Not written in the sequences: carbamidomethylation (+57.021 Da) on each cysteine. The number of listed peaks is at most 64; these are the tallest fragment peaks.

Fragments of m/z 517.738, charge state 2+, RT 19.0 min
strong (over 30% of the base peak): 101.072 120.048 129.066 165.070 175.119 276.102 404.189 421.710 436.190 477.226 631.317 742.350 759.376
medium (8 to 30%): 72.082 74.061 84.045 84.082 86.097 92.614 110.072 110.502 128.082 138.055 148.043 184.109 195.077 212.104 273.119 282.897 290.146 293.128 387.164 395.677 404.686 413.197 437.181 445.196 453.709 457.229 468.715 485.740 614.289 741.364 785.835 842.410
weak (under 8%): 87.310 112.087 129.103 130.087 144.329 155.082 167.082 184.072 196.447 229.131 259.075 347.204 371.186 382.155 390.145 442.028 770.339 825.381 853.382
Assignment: GAM(ox)QNLNDR
Reliability: very strong, 99%
Alternatives: none found
Share of listed intensity explained: 62% | Bonds covered: 6 of 8 | Source protein: Keratin 18b (LOC115584132, A0A671XAV3) | Location: 91-99 | Neutral mass: 1033.461 Da | Order not fixed by the main ion series: G1-A2, N5-L6
Matched peaks: [(84.045, "imm. Q-NH3"), (86.097, "imm. L/I"), (101.072, "a2"), (112.087, "imm. R-NH3"), (129.066, "b2"), (175.119, "y1"), (212.104, "b3-CH4SO"), (273.119, "y2-NH3"), (276.102, "b3"), (290.146, "y2"), (371.186, "y6-H2O 2+"), (387.164, "y3-NH3"), (390.145, "internal M(ox)QN"), (404.189, "y3"), (421.710, "y7-CH4SO 2+"), (445.196, "y7-NH3 2+"), (453.709, "y7 2+"), (485.740, "prec-CH4SO 2+"), (614.289, "y5-NH3"), (631.317, "y5"), (741.364, "y6-H2O"), (742.350, "y6-NH3"), (759.376, "y6"), (842.410, "y7-CH4SO")]

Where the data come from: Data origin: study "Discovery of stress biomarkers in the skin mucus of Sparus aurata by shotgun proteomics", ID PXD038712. Sample species: Sparus aurata. Sample details: material: skin mucus; treatment: hypoxia. The proteins were cleaved with trypsin. The instrument in this experiment was Q Exactive.